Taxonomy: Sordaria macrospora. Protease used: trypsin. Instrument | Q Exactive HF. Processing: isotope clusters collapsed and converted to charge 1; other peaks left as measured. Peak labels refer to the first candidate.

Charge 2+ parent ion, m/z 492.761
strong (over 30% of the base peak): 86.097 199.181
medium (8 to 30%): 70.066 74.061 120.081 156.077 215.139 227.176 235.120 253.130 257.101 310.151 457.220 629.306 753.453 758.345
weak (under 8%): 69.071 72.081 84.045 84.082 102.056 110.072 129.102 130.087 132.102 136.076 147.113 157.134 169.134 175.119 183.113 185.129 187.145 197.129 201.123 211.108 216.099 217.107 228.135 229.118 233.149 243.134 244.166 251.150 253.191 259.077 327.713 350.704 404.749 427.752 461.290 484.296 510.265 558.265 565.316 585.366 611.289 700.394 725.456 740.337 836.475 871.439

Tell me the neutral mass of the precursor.
The neutral mass is 983.507 Da, from (m/z − 1.00728) × 2.

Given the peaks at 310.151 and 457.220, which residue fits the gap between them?
The match is phenylalanine (F): gap 147.069, residue mass 147.068.

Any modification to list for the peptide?
No modifications to list.

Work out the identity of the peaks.
86.097 immonium L/I; 199.181 a2; 758.345 y7; 253.130 y2; 310.151 y3; 227.176 b2; 629.306 y6; 70.066 immonium P; 156.077 y1; 457.220 y4; 120.081 immonium F; 235.120 y2-18; 215.139 internal-LE-28; 74.061 immonium T; 740.337 y7-18; 558.265 y5; 110.072 immonium H; 871.439 y8; 243.134 internal-LE; 611.289 y6-18; 84.045 immonium E-18; 102.056 immonium E

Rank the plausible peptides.
ILEATFGPH [99%]

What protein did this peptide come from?
Uncharacterized protein (SMACR_08935, A0A8S8ZPW9), residues 413 to 421.

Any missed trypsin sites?
It has none.

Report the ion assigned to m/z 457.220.
mz=457.220; ion=y4; description=the last 4 residues (FGPH), charge 1+